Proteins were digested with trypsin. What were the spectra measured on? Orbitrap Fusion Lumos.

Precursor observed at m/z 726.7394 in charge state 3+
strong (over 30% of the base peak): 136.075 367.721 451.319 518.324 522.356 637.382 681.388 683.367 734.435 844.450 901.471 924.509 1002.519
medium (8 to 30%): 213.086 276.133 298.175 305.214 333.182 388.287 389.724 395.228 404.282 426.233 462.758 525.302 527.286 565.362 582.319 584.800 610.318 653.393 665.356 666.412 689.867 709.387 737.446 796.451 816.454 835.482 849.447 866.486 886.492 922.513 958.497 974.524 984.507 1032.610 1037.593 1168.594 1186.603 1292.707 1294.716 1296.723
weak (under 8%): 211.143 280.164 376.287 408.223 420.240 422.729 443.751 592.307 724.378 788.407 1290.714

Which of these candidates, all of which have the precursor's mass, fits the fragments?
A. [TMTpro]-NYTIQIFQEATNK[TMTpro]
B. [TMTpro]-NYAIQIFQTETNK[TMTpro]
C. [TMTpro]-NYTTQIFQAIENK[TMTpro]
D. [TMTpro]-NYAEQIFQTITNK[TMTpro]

Best fit: A
Counting the matched b and y ions gives 10 for A, 4 for B, 4 for C and 4 for D.

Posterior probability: 99%
Peak labels:
mz,ion
136.075,immonium Y
305.214,cleaved tag
451.319,y1
565.362,y2
582.319,b2
665.356,b3-H2O
666.412,y3
683.367,b3
737.446,y4
796.451,b4
866.486,y5
924.509,b5
1037.593,b6
1294.716,b8-H2O
Likely interfering peptide: [TMTpro]-VNYYGTPSPLSQVASISTPDAK[TMTpro], 4+, precursor 726.65. Ions: b2 518.324, y2 522.356, y3 637.382, b3 681.388, y4 734.435, y5 835.482, b4 844.450, b5 901.471, y6 922.513, b6 1002.519, b8 1186.603